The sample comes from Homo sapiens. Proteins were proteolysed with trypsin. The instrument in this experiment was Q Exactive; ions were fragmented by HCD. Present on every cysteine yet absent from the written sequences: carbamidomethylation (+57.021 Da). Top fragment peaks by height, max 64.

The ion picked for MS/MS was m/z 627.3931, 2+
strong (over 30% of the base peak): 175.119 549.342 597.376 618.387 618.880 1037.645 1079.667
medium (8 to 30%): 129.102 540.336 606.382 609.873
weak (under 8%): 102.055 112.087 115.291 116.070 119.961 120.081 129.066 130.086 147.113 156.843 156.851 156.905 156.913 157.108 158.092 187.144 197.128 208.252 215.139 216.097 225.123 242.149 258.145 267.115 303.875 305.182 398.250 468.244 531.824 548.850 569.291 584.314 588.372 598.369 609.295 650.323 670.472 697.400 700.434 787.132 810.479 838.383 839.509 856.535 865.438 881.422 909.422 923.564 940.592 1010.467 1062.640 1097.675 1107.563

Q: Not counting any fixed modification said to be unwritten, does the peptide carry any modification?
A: None to report.

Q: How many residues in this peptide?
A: Residue count: 10.

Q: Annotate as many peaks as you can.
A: imm E = 102.055, imm R-17 = 112.087, y1-18 = 157.108, y1-17 = 158.092, y1 = 175.119, b2-17 = 225.123, b2 = 242.149, b3 = 398.250, b9-17(2+) = 531.824, b9(2+) = 540.336, b5 = 584.314, parent-18(2+) = 618.387, parent-17(2+) = 618.880, y5 = 670.472, b6 = 697.400, b7 = 810.479, y7-17 = 839.509, y7 = 856.535, b8 = 923.564, b9-17 = 1062.640, b9 = 1079.667

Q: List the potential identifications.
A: LQRGEILLRR
Assignment confidence: 99%

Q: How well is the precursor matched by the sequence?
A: Calculated m/z 627.3937 implies an error of -0.9 ppm.

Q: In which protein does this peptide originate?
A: Prostaglandin F2 receptor negative regulator (PTGFRN, Q9P2B2), residues 87 to 96.

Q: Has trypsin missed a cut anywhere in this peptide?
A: Missed sites: 2, after R3 and R9.

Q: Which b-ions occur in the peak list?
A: b2, b3, b5, b6, b7, b8 and b9.